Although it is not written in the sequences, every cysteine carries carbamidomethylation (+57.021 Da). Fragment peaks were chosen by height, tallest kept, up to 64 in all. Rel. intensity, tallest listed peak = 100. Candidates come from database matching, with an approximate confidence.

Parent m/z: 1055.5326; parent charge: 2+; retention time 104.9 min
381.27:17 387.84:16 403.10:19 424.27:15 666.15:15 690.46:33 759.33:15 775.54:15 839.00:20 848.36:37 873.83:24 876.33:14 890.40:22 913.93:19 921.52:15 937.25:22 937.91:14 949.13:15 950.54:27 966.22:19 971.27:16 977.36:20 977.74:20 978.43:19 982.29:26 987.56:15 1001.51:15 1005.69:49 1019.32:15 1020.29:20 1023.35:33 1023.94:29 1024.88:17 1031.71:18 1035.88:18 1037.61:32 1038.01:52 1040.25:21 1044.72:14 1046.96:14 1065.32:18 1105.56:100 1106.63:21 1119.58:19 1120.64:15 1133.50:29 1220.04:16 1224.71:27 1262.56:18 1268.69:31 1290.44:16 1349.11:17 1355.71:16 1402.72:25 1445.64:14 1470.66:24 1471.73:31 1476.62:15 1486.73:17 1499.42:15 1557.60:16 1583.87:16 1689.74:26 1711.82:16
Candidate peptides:
1) TLIAQLDSYGAESASSIANAK [firm]
Modified residues: none | Monoisotopic mass: 2109.0590 Da | Protein: BRO1 domain-containing protein (AB1Y20_020513, A0AB34JTN4) | Order not shown by the fragments: T1-A4, G10-A11, S13-A14, S15-I17, A18-K21
Fragment assignments:
y4	403.10
y7	690.46
y9	848.36
y10	977.36
y12	1105.56
y13	1268.69
y14	1355.71
y15	1470.66
y16	1583.87
y17	1711.82
b9	1005.69
b11	1133.50
b12	1262.56
b4-H2O	381.27
b9-H2O	987.56
b10-H2O	1044.72
b14-H2O	1402.72
b17-H2O	1689.74
y12 isotope	1106.63

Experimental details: Material from Prymnesium parvum was analysed. The sample: strain: 12B1; material: lyophilized cell pellet; extract: tryptic peptides (urea/SDS lysate). The enzyme used for digestion was trypsin. These are CID spectra acquired on Orbitrap Fusion. MS2 resolution: low (0.5 m/z tolerance).